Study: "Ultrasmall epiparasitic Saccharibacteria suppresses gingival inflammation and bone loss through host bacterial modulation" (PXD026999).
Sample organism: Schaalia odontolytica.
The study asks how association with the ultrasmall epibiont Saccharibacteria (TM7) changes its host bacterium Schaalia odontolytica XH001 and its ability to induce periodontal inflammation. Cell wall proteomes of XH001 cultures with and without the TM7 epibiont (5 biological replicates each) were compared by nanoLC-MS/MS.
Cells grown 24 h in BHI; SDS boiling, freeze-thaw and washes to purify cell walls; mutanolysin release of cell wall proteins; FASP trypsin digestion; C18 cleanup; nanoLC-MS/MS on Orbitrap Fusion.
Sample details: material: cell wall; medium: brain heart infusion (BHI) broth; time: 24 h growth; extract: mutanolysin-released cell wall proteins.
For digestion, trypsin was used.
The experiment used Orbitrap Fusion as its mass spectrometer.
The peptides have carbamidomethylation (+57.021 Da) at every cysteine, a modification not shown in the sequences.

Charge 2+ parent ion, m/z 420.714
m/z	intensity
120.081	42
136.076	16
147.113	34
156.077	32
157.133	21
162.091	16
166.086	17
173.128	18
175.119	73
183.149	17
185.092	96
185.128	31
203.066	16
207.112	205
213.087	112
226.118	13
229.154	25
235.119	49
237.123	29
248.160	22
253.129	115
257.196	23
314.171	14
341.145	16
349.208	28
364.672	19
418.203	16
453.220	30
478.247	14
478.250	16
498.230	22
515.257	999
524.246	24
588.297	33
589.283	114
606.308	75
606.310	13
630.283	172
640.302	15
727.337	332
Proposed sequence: IPDPQDR
Confidence in the match: 0.99
Alternative assignments: none found
Formula: C35H57N11O13 | Calculated monoisotopic mass: 839.4137 Da | Bond coverage: 5 of 6 | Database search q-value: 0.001 | Precursor neutral mass: 839.413 Da | Residues whose order the peaks leave open: Q5-D6
Peaks accounted for: 175.119 y1+ +R | 418.203 y3+ +QD | 515.257 y4+ +P | 630.283 y5+ +D | 727.337 y6+ +P | 498.230 y4-NH3+ | 183.149 a2+ | 185.092 internal PD-CO | 213.087 internal PD | 226.118 internal PQ | 341.145 internal DPQ